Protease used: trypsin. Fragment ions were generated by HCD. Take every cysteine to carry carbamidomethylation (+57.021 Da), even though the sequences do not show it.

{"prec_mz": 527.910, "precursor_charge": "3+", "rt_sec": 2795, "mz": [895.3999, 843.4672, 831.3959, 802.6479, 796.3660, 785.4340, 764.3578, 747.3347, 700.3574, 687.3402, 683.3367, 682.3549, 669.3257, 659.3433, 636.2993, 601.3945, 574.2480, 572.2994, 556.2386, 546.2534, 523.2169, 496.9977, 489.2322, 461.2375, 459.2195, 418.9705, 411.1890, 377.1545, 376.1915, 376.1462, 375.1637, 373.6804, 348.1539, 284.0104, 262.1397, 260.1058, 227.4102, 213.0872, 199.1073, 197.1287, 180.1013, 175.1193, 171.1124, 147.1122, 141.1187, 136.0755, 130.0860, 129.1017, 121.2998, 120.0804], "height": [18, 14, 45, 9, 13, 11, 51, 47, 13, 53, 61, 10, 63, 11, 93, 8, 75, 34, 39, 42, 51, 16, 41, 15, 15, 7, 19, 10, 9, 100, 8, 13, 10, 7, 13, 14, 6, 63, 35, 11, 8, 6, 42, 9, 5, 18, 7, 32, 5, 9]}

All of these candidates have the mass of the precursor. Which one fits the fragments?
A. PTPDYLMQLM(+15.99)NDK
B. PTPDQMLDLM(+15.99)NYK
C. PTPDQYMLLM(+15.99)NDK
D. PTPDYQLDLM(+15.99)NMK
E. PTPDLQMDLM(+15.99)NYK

A, that is, PTPDYLMQLM(+15.99)NDK.

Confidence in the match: 90%
Fragment assignments: y5 636.2993 | b5 574.2480 | internal PD 213.0872 | b6-H2O 669.3257 | b6 687.3402 | y4 523.2169 | y6 764.3578 | y6-NH3 747.3347 | y7-CH4SO 831.3959 | a5 546.2534 | a2 171.1124 | internal PDYL 489.2322 | b5-H2O 556.2386 | b2 199.1073 | y5-CH4SO 572.2994 | y1-H2O 129.1017 | b4 411.1890 | immonium Y 136.0755 | y7 895.3999 | y4-CH4SO 459.2195 | internal MQ 260.1058 | y6-CH4SO 700.3574 | y2 262.1397 | y6-H2O++ 373.6804 | a6 659.3433 | y1 147.1122 | y1-NH3 130.0860